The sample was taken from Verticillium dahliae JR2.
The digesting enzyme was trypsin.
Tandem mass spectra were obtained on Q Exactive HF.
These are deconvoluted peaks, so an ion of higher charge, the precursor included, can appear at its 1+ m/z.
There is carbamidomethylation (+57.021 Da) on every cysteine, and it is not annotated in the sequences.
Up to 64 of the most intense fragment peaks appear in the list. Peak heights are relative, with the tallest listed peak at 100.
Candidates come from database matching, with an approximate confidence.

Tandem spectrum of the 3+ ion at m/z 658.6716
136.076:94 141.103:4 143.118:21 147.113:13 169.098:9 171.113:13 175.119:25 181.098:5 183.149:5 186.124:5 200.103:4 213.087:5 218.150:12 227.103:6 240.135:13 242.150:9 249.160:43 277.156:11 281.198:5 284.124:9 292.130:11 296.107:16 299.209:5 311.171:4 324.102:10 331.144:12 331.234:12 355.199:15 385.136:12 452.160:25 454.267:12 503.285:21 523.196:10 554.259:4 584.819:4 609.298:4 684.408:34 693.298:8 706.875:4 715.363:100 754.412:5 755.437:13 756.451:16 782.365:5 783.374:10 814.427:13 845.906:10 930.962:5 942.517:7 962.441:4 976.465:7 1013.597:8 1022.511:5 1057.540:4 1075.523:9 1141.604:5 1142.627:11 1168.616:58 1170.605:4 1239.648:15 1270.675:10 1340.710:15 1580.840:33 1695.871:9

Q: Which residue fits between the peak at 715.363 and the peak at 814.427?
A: Delta = 99.064; match: valine (V) (residue mass 99.068).

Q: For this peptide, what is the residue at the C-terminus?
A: Lysine, i.e. K.

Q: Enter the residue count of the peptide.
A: It contains 18 residues.

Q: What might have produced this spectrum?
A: {"LGICYQAPEKVPN(+0.98)GDLAK": 0.98}

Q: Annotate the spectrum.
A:
y1	147.113
y2	218.150
y3	331.234
y5	503.285
y7	715.363
y8	814.427
y9	942.517
y11	1168.616
y11++	584.819
y12	1239.648
y15++	845.906
y17++	930.962
b2	171.113
a2	143.118
AP-CO internal	141.103
AP internal	169.098
QA internal	200.103
PN(+0.98) internal	213.087
PE internal	227.103
YQ internal	292.130
CY-CO internal	296.107
CY internal	324.102
GIC internal	331.144
PEK internal	355.199
PN(+0.98)GD internal	385.136
CYQ internal	452.160
PEKV internal	454.267
CYQA internal	523.196
immonium Y	136.076